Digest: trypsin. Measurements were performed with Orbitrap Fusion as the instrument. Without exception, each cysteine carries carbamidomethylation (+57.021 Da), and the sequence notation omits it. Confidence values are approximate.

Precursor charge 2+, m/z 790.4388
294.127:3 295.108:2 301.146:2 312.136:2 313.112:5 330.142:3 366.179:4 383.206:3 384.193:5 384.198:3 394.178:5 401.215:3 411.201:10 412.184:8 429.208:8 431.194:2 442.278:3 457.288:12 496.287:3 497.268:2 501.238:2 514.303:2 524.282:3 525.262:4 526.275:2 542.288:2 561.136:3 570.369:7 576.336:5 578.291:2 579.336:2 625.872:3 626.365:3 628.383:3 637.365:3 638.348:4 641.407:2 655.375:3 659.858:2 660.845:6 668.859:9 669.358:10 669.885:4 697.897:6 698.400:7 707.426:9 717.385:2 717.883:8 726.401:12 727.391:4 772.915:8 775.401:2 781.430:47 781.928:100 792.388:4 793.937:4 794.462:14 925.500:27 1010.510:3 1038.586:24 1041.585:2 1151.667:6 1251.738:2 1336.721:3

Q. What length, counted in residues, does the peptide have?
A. Length: 15 residues.

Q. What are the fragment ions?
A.
  781.93 p-17(2+)
  781.43 p-18(2+)
  925.50 y8
  1038.59 y9
  794.46 y7
  726.40 y14(2+)
  457.29 y4
  411.20 b5-18
  669.36 b13(2+) isotope
  707.43 y6
  668.86 b13(2+)
  429.21 b5
  412.18 b5-17
  698.40 y13(2+) isotope
  570.37 y5
  1151.67 y10
  697.90 y13(2+)
  576.34 y10(2+)
  313.11 b4-17
  638.35 b7-17
  525.26 b6-17
  655.38 b7
  625.87 y11(2+)
  1010.51 b10
  330.14 b4
  1336.72 b13
  524.28 b6-18
  637.37 b7-18
  401.22 a5
  659.86 b13-18(2+)
  542.29 b6
  717.39 b14(2+)

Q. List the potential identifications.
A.
#1 QGGSVILMSHLGRPK [near certain, 99%]

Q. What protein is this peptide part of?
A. Phosphoglycerate kinase (pgk, A0AAC9CYZ8, Flavobacterium anhuiense), residues 49 to 63.